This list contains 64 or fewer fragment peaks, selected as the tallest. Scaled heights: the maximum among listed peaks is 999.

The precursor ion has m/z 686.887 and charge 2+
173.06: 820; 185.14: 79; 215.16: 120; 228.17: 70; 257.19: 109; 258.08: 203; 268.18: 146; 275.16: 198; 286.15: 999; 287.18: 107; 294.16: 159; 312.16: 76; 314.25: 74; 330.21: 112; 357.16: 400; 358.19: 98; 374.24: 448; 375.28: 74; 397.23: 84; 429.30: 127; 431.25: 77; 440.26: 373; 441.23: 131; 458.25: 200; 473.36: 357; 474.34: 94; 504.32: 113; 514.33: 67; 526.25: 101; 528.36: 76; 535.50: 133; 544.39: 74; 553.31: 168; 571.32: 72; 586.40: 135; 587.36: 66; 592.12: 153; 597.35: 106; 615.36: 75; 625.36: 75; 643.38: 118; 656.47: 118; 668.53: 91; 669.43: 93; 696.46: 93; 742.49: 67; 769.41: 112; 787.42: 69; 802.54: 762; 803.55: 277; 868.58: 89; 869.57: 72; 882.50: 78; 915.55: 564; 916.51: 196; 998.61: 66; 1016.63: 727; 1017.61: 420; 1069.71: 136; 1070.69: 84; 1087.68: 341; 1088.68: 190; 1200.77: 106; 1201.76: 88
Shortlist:
1) (carb)-ELATLDTIVVQK 90%
PTMs: carbamylation on the N-terminus
Monoisotopic mass: 1371.7609 Da
Explained intensity: 79%
Bond coverage: 9 of 11
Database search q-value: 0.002
Residues the ladder does not order: D6-T7, Q11-K12
Interpreted peaks: 173.06 b1 | 257.19 y2-H2O | 258.08 a2 or y2-NH3 | 268.18 b2-H2O | 275.16 y2 | 286.15 b2 | 357.16 b3 | 358.19 b3 13C | 374.24 y3 | 375.28 y3 13C | 440.26 b4-H2O | 441.23 b4-H2O 13C | 458.25 b4 | 473.36 y4 | 474.34 y4 13C | 535.50 y10-H2O(2+) | 544.39 y10(2+) | 553.31 b5-H2O | 571.32 b5 | 586.40 y5 | 587.36 y5 13C | 669.43 y6-H2O | 769.41 b7-H2O | 787.42 b7 | 802.54 y7 | 803.55 y7 13C | 882.50 b8-H2O | 915.55 y8 | 916.51 y8 13C | 998.61 y9-H2O | 1016.63 y9 | 1017.61 y9 13C | 1069.71 y10-H2O | 1070.69 y10-H2O 13C | 1087.68 y10 | 1088.68 y10 13C | 1200.77 y11 | 1201.76 y11 13C

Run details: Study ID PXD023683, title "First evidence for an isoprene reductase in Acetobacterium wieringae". An anaerobic enrichment culture dominated by Acetobacterium wieringae (with a minor Comamonas sp.) was grown on H2/bicarbonate with or without isoprene to find proteins involved in isoprene reduction to methylbutene. Label-free comparative metaproteomics of replicate cultures from both conditions was combined with metagenome-assembled genomes. The digest was prepared with trypsin. MS instrument: Orbitrap Fusion Lumos | fragmentation: HCD. Fragment tolerance: 0.5 m/z.